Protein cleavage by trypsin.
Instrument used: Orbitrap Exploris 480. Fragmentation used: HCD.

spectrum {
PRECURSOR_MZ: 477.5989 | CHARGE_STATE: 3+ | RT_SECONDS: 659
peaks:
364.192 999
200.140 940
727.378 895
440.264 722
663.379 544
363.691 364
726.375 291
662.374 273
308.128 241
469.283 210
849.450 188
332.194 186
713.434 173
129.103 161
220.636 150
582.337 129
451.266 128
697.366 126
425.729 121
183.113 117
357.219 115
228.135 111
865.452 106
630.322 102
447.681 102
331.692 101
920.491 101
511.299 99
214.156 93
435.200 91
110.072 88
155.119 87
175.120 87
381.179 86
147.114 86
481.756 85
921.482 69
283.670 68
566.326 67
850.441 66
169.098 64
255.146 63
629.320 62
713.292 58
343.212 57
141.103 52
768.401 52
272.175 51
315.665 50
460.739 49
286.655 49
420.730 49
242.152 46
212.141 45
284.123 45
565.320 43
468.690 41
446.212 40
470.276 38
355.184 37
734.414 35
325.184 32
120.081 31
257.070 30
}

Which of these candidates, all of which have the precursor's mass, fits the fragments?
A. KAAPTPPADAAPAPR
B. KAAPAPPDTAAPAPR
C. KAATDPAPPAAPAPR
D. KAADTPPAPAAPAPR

Choice A, KAAPTPPADAAPAPR. Matched b and y ions by option: 21 for A, 11 for B, 11 for C and 11 for D.

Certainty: almost certain
Ion assignments: 175.120 [y1], 272.175 [y2], 343.212 [y3], 440.264 [y4], 220.636 [y4(2+)], 511.299 [y5], 582.337 [y6], 697.366 [y7], 768.401 [y8], 865.452 [y9], 481.756 [y10(2+)], 200.140 [b2], 469.283 [b5], 566.326 [b6], 283.670 [b6(2+)], 663.379 [b7], 332.194 [b7(2+)], 734.414 [b8], 849.450 [b9], 920.491 [b10], 460.739 [b10(2+)], 255.146 [y2-NH3], 565.320 [y6-NH3], 183.113 [b2-NH3], 451.266 [b5-H2O], 141.103 [AP-CO internal], 169.098 [AP internal], 284.123 [PAD internal], 381.179 [PPAD internal]